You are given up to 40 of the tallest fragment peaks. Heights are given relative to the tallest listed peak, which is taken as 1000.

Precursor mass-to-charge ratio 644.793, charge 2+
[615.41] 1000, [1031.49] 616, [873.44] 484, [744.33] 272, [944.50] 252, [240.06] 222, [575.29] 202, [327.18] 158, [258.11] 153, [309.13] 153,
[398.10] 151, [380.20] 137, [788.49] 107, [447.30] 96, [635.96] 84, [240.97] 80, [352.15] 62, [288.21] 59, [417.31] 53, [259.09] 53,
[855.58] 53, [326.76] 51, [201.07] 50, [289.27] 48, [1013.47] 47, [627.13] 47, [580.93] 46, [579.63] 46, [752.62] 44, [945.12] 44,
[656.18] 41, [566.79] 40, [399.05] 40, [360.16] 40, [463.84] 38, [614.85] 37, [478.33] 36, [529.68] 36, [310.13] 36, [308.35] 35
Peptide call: EQSAEEPASAGGR
Estimated confidence: near certain, 99%
Modifications: none
Monoisotopic mass: 1287.5691 Da
Explained intensity: 70%
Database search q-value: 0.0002
Protein match: Intron Large complex component GCFC2 (Gcfc2, Q8BKT3)
Taxon: Mus musculus
Precursor neutral mass: 1287.571 Da
Annotated peaks:
b2-H2O: 240.06
b2: 258.11
y7++: 308.35
b3-H2O: 327.18
y4: 360.16
b4-H2O: 398.10
y5: 447.30
y7: 615.41
precursor-H2O++: 635.96
y8: 744.33
y9-H2O: 855.58
y9: 873.44
y10: 944.50
y11-H2O: 1013.47
y11: 1031.49

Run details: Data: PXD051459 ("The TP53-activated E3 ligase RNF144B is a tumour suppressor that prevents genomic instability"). Source species: Mus musculus. Sample conditions: material: oncogene-expressing (E1A, HRas G12V) mouse embryonic fibroblasts; genotype: control shRNA (Renilla); medium: DMEM with 10% FBS. The sample was digested using trypsin. Data were collected with HCD fragmentation on Orbitrap Eclipse. The fragment scans are low resolution (about ±0.5 m/z).